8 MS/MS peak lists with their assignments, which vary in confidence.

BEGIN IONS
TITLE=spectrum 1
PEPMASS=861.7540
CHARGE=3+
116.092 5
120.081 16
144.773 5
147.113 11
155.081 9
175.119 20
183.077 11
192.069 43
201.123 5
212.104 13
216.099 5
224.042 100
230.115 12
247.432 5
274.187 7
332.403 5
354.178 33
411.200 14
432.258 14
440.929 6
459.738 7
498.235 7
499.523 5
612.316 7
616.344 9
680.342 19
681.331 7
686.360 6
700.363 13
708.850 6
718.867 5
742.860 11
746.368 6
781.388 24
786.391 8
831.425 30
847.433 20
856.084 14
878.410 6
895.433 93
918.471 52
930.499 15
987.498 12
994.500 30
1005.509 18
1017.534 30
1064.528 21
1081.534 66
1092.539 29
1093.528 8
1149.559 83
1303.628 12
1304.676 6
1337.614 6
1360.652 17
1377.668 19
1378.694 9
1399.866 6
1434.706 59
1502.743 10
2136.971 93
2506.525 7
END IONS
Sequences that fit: unidentified

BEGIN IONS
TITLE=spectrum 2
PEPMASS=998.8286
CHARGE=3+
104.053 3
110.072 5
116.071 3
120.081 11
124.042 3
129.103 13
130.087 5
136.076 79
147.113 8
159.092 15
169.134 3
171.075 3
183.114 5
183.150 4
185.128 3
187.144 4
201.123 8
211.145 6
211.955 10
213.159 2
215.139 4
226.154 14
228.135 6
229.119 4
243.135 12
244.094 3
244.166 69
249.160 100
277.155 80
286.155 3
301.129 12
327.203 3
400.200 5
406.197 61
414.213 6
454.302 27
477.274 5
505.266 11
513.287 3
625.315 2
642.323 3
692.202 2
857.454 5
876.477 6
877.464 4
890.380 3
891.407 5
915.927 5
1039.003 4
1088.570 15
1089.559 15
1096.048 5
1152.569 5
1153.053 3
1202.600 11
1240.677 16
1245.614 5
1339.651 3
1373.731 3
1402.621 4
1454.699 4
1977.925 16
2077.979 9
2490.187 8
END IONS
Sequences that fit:
  YLEVWNLVFSE[Methyl]FNHNPDGTYTPLPK | highly likely
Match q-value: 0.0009 | Source protein: Alanine--tRNA ligase (alaS, O34526)
Labelled peaks: 249.16 [a2] | 277.16 [b2] | 136.08 [imm. Y] | 244.17 [y2] | 406.20 [b3] | 454.30 [y4] | 1977.93 [y17] | 1088.57 [y10] | 159.09 [imm. W] | 226.15 [y2-H2O] | 129.10 [y1-H2O] | 243.14 [LE internal] | 301.13 [WN internal] | 120.08 [imm. F] | 1202.60 [y11] | 505.27 [b4] | 201.12 [EV-CO internal] | 147.11 [y1] | 2490.19 [y21] | 228.14 [NL internal] | 876.48 [y8] | 414.21 [WNL internal] | 211.15 [PL internal] | 1152.57 [y20(2+)] | 477.27 [a4] | 110.07 [imm. H] | 130.09 [y1-NH3] | 1245.61 [y21(2+)] | 400.20 [VWN internal] | 915.93 [y16(2+)] | 229.12 [EV internal] | 1039.00 [y18(2+)] | 183.15 [PL-CO internal] | 215.14 [LE-CO internal] | 286.16 [VW internal] | 1339.65 [y12] | 327.20 [NLV internal] | 213.16 [LV internal]

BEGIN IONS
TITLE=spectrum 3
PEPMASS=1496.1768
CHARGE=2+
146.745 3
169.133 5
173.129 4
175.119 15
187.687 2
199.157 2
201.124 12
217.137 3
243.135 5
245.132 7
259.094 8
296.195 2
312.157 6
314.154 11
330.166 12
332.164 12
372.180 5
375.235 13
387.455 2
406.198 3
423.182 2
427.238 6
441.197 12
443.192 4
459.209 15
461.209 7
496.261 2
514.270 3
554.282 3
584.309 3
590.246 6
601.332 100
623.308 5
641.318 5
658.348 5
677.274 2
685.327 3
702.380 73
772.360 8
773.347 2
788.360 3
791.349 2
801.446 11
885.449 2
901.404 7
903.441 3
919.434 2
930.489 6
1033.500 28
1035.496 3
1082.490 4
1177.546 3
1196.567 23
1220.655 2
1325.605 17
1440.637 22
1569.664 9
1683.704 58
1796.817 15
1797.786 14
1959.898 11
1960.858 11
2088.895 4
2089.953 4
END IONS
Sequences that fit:
  IMSLEESLEYLNEDEYCEVTPESIR | highly likely
Source protein: Large ribosomal subunit assembly factor BipA (bipA, O07631)
Labelled peaks: 601.33 [y5] | 702.38 [y6] | 1683.70 [y14] | 1033.50 [y9] | 1196.57 [y10] | 1440.64 [y12] | 1325.61 [y11] | 175.12 [y1] | 1796.82 [y15] | 459.21 [SLEE internal] | 375.24 [y3] | 201.12 [SL internal] | 330.17 [SLE internal] | 332.16 [b3] | 314.15 [b3-H2O] | 801.45 [y7] | 1569.66 [y13] | 772.36 [b7-H2O] | 259.09 [EE internal] | 461.21 [MSLE internal] | 245.13 [b2] | 427.24 [b4-H2O] | 312.16 [SLE-H2O internal] | 930.49 [y8] | 243.14 [LE internal] | 372.18 [LEE internal] | 173.13 [SL-CO internal] | 2088.90 [y17] | 903.44 [b8] | 406.20 [LEY internal] | 584.31 [y5-NH3] | 685.33 [b6-H2O] | 217.14 [a2] | 1177.55 [b10-H2O] | 885.45 [b8-H2O]

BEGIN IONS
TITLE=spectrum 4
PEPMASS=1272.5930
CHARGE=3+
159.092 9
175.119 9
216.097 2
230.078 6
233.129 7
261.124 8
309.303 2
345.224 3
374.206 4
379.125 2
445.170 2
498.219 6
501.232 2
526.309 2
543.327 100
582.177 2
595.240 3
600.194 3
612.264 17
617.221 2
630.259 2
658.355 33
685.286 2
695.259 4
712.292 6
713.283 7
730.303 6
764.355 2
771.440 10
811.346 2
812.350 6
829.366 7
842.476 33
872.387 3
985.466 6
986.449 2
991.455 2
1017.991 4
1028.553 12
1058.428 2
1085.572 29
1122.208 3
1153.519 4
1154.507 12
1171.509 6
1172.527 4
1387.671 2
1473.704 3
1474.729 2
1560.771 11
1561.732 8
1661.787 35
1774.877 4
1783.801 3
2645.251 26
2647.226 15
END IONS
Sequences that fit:
  NDNTGDIVN[Deamidated]GGLPNGVENPYITSSDWGWAIDPTGLR | highly likely
Source protein: Aryl-phospho-beta-D-glucosidase BglA (bglA, P42973)
Labelled peaks: 543.33 [y5] | 1661.79 [y15] | 842.48 [y8] | 658.36 [y6] | 1085.57 [y10] | 2645.25 [y24] | 1154.51 [b12-NH3] | 1028.55 [y9] | 1560.77 [y14] | 771.44 [y7] | 159.09 [imm. W] | 175.12 [y1] | 261.12 [PY internal] | 829.37 [b8] | 233.13 [PY-CO internal] | 713.28 [b7-NH3] | 812.35 [b8-NH3] | 1171.51 [b12] | 712.29 [b7-H2O] | 730.30 [b7] | 230.08 [b2] | 1017.99 [y18(2+)] | 374.21 [PYI internal] | 1153.52 [b12-H2O] | 1774.88 [y16] | 1473.70 [y13] | 600.19 [b6-NH3] | 345.22 [y3] | 526.31 [y5-NH3] | 445.17 [b4] | 617.22 [b6] | 811.35 [b8-H2O] | 1058.43 [b11] | 216.10 [NT internal]

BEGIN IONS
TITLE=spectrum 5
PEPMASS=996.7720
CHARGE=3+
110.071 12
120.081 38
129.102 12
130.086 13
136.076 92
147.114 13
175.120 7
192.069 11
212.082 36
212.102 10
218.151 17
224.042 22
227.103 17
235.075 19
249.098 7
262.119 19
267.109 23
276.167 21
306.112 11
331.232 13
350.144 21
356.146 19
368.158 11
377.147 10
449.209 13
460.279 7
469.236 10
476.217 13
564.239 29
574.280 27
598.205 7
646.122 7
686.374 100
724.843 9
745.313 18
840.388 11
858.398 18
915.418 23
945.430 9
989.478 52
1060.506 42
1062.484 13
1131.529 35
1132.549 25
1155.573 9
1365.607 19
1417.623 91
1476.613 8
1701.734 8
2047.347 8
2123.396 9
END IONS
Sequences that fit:
  EHTVDYIGFSYYM[Oxidation]SMTASTDPEDLAK as its M+1 isotope | more likely than not
  EHTVDYIGFSYYMSM[Oxidation]TASTDPEDLAK as its M+1 isotope | less likely
Source protein: Beta glucosidase (A0A0A1E9M1)
Labelled peaks, assuming the first: 136.08 [imm. Y] | 120.08 [imm. F] | 1131.53 [b10-H2O] | 564.24 [b5-H2O] | 574.28 [y11(2+)] | 267.11 [b2] | 915.42 [b8] | 350.14 [b3-H2O] | 235.08 [M[Oxidation]S internal] | 1365.61 [y13] | 858.40 [b7] | 745.31 [b6] | 227.10 [PE internal] | 218.15 [y2] | 449.21 [b4-H2O] | 147.11 [y1] | 331.23 [y3] | 1062.48 [b9] | 130.09 [y1-NH3] | 129.10 [y1-H2O] | 110.07 [imm. H] | 840.39 [b7-H2O] | 368.16 [b3] | 249.10 [b2-H2O]

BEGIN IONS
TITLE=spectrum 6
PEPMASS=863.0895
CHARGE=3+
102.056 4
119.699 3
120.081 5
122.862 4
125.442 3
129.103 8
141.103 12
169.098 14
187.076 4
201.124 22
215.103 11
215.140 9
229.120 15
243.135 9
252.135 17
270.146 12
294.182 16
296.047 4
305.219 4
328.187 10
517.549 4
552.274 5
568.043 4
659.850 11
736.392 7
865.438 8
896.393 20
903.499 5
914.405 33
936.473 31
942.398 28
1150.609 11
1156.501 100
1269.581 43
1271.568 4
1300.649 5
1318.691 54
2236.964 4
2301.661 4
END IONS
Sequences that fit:
  EERMEN[Ammonia-loss]GIVDLPATLAEALEEFK | less likely
Labelled peaks: 1156.50 [b10] | 1318.69 [y12] | 1269.58 [b11] | 914.41 [a8] | 936.47 [y8] | 942.40 [b8] | 201.12 [DL-CO internal] | 252.14 [PAT-H2O internal] | 294.18 [y2] | 229.12 [DL internal] | 169.10 [PA internal] | 141.10 [PA-CO internal] | 270.15 [PAT internal] | 215.10 [VD internal] | 659.85 [y12(2+)] | 1150.61 [y10] | 328.19 [IVD internal] | 243.14 [LE internal] | 215.14 [TL internal] | 865.44 [y7] | 129.10 [y1-H2O] | 736.39 [y6] | 120.08 [imm. F] | 552.27 [y4] | 102.06 [a1]

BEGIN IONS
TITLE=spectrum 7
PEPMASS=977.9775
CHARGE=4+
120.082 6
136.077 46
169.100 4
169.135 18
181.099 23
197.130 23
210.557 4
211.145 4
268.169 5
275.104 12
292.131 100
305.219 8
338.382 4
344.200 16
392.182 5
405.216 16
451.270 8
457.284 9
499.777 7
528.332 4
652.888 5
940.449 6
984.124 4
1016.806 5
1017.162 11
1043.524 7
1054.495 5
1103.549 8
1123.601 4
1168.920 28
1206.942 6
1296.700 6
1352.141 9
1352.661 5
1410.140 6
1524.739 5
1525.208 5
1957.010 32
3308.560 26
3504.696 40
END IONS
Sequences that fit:
  YQLPVFITEN[Deamidated]GLGEFDKVEDGTVQDDYRIDYLR | about even
  YQLPVFITENGLGEFDKVEDGTVQ[Deamidated]DDYRIDYLR | less likely
Source protein: Aryl-phospho-beta-D-glucosidase BglC (bglC, P42403)
Labelled peaks, assuming the first: 292.13 [b2] | 136.08 [imm. Y] | 3504.70 [y30] | 1168.92 [y30(3+)] | 3308.56 [y28] | 197.13 [PV internal] | 169.14 [PV-CO internal] | 344.20 [PVF internal] | 405.22 [b3] | 275.10 [b2-NH3] | 1352.14 [y23(2+)] | 457.28 [LPVF internal] | 451.27 [y3] | 1103.55 [y28(3+)] | 499.78 [y7(2+)] | 120.08 [imm. F] | 1524.74 [y26(2+)] | 1016.81 [y26(3+)] | 1054.50 [y27(3+)] | 392.18 [IDY internal] | 211.15 [LP internal]

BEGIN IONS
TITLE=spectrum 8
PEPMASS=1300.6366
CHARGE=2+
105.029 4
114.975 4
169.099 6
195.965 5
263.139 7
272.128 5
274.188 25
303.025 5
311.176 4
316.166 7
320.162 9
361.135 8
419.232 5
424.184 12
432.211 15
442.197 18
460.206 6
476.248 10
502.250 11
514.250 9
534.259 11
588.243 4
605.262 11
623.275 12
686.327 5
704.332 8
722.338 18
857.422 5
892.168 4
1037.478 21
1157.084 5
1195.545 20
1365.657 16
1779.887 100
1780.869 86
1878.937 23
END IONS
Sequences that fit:
  STDGVYVVPAFVGLGTPYWDSDVR | highly likely
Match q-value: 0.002 | Source protein: Glycerol kinase (glpK, P18157)
Labelled peaks: 1779.89 [y16] | 274.19 [y2] | 1878.94 [y17] | 1037.48 [y8] | 1195.55 [y10] | 442.20 [b5-H2O] | 722.34 [b7] | 1365.66 [y12] | 432.21 [a5] | 623.28 [b6] | 605.26 [b6-H2O] | 476.25 [y4] | 320.16 [GVY internal] | 704.33 [b7-H2O] | 361.14 [b4] | 263.14 [VY internal] | 316.17 [PAF internal] | 169.10 [PA internal] | 460.21 [b5] | 272.13 [DGV internal] | 419.23 [GVYV internal]

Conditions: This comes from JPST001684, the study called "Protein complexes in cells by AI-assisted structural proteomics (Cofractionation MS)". Taxon: Bacillus subtilis subsp. subtilis str. 168. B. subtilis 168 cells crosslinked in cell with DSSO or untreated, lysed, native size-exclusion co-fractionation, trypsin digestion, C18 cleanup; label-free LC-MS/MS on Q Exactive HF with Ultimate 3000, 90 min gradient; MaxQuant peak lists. Protease used: trypsin.